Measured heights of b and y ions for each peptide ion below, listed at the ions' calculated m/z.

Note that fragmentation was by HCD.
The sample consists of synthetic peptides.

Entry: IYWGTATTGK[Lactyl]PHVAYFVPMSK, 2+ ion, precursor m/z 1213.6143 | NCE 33
147.113   7 "y1"
234.145   36 "y2"
277.155   10 "b2"
365.185   9 "y3"
462.238   100 "y4"
463.234   28 "b3"
520.255   6 "b4"
561.307   5 "y5"
708.375   6 "y6"
942.475   7 "y8"
1275.655   19 "y11"
1532.793   4 "y13"
1633.841   4 "y14"

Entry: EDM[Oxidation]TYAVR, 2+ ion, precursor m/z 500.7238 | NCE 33
175.119   66 "y1"
245.077   7 "b2"
254.648   7 "y4 2+"
274.187   27 "y2"
345.224   96 "y3"
378.689   1 "y6 2+"
392.112   4 "b3"
436.203   4 "y7 2+"
508.288   100 "y4"
609.336   77 "y5"
756.371   8 "y6"
871.398   3 "y7"

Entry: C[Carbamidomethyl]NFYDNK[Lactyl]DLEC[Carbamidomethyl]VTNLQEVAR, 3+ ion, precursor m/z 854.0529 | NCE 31
175.119   100 "y1"
246.156   64 "y2"
345.224   11 "y3"
474.267   12 "y4"
507.703   9 "b7 2+"
515.288   1 "y9 2+"
602.326   23 "y5"
659.825   10 "y11 2+"
829.453   31 "y7"
873.938   17 "y14 2+"
930.500   88 "y8"
930.960   14 "y15 2+"
1029.569   32 "y9"
1143.539   5 "y18 2+"
1242.510   6 "b9"

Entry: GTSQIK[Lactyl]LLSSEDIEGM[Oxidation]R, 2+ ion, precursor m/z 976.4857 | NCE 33
159.076   17 "b2"
175.119   22 "y1"
246.108   3 "b3"
322.154   2 "y2"
374.167   21 "b4"
379.176   25 "y3"
487.251   24 "b5"
508.218   17 "y4"
621.302   24 "y5"
687.367   17 "b6"
736.329   11 "y6"
800.451   16 "b7"
865.372   9 "y7"
913.535   6 "b8"
952.404   34 "y8"
1039.436   100 "y9"
1152.520   84 "y10"
1265.604   65 "y11"
1465.720   51 "y12"
1578.804   12 "y13"

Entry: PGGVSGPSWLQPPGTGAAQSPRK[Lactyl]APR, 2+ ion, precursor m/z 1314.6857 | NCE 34
155.081   14 "b2"
175.119   28 "y1"
311.171   10 "b4"
398.203   91 "b5"
1043.527   43 "b22 2+"
1260.637   59 "b13"
1311.713   11 "y12"
1317.659   100 "b14"
1546.765   37 "b17"
1617.802   21 "b18"

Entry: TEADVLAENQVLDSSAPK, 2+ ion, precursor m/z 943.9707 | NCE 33
147.113   11 "y1"
231.098   94 "b2"
244.166   60 "y2"
302.135   24 "b3"
315.203   13 "y3"
402.235   15 "y4"
417.162   85 "b4"
489.267   50 "y5"
516.230   31 "b5"
604.294   33 "y6"
629.314   10 "b6"
700.351   3 "b7"
717.378   42 "y7"
816.446   25 "y8"
829.394   3 "b8"
944.505   38 "y9"
1058.548   43 "y10"
1071.495   5 "b10"
1170.564   11 "b11"
1187.590   69 "y11"
1258.627   100 "y12"
1371.711   78 "y13"
1470.780   13 "y14"
1585.807   9 "y15"
1656.844   6 "y16"

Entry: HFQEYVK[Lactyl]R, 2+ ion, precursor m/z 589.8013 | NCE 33
175.119   27 "y1"
285.135   57 "b2"
375.235   5 "y2"
413.193   3 "b3"
474.303   20 "y3"
521.272   2 "y7 2+"
542.236   6 "b4"
637.367   22 "y4"
766.409   30 "y5"
804.367   4 "b6"
894.468   100 "y6"
1041.536   86 "y7"

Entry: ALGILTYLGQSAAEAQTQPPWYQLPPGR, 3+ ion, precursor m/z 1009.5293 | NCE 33
175.119   17 "y1"
185.128   8 "b2"
242.150   13 "b3"
355.234   11 "b4"
426.246   85 "y4"
539.330   9 "y5"
557.296   10 "y9 2+"
605.822   53 "y10 2+"
667.389   8 "y6"
732.429   7 "b7"
830.452   13 "y7"
1016.531   5 "y8"
1113.584   15 "y9"
1210.637   100 "y10"
1338.695   7 "y11"
1439.743   9 "y12"

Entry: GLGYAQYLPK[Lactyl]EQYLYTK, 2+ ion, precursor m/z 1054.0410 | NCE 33
147.113   12 "y1"
171.113   11 "b2"
228.134   17 "b3"
248.160   10 "y2"
391.198   7 "b4"
411.224   14 "y3"
462.235   9 "b5"
524.308   8 "y4"
621.324   7 "y9 2+"
687.371   13 "y5"
753.357   4 "b7"
815.430   10 "y6"
866.441   4 "b8"
944.472   11 "y7"
1241.641   100 "y9"
1354.725   25 "y10"
1517.789   14 "y11"
1645.847   6 "y12"
1716.884   6 "y13"

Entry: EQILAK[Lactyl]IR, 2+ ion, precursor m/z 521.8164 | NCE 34
175.119   18 "y1"
258.108   30 "b2"
280.182   1 "y4 2+"
288.203   11 "y2"
336.724   3 "y5 2+"
371.193   5 "b3"
488.319   29 "y3"
559.356   92 "y4"
672.440   100 "y5"
785.524   69 "y6"
913.583   1 "y7"

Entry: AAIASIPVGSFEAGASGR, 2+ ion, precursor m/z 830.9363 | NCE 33
143.081   1 "b2"
175.119   5 "y1"
232.140   1 "y2"
256.166   10 "b3"
319.172   1 "y3"
327.203   5 "b4"
414.235   6 "b5"
447.231   2 "y5"
518.268   4 "y6"
527.319   1 "b6"
567.781   4 "y12 2+"
647.311   1 "y7"
794.379   2 "y8"
881.411   2 "y9"
938.433   8 "y10"
1037.501   3 "y11"
1134.554   100 "y12"
1247.638   3 "y13"
1334.670   7 "y14"
1405.707   2 "y15"

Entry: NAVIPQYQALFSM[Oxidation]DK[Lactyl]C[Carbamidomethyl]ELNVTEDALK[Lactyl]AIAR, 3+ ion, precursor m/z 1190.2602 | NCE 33
175.119   49 "y1"
186.087   31 "b2"
246.156   30 "y2"
285.156   100 "b3"
359.240   11 "y3"
398.240   13 "b4"
430.277   33 "y4"
630.393   21 "y5"
814.515   27 "y7"
929.541   31 "y8"
1058.584   37 "y9"
1159.632   67 "y10"
1258.700   28 "y11"
1372.743   33 "y12"
1485.827   14 "y13"